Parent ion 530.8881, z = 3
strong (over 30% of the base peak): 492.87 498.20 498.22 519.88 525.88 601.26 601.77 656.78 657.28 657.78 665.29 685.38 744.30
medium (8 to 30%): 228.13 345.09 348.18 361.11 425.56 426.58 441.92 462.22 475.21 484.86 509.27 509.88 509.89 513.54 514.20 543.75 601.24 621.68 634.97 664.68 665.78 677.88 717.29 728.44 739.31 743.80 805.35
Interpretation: NM[+15.9949]QDM[+31.9898]VEDYRNK - 40%
Fragment matches: 348.18: y5++; 492.87: y11+++; 543.75: y8++; 601.26: y9++; 656.78: y10-NH3++; 657.28: y10-NH3++ isotope; 657.78: y10-NH3++ 2nd isotope; 665.29: y10++

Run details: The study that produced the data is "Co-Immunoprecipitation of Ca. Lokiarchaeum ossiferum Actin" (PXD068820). Sample source (organism): Candidatus Lokiarchaeum ossiferum. The study asks which proteins interact with the archaeal actin homologue (Lokiactin) in the Asgard archaeon Candidatus Lokiarchaeum ossiferum, as part of work on actin-dependent protrusion dynamics and crawling motility. Formaldehyde-crosslinked enrichment cultures were lysed, and Lokiactin complexes were immunoprecipitated with an anti-Lokiactin antibody, with IgG beads as the negative control, in replicate pull-downs. Sample details: material: formaldehyde-crosslinked cell lysate; treatment: anti-Lokiactin antibody pull-down; extract: immunoprecipitation, on-bead digest. Peptides were produced with trypsin as the protease. The measurements were made on timsTOF HT.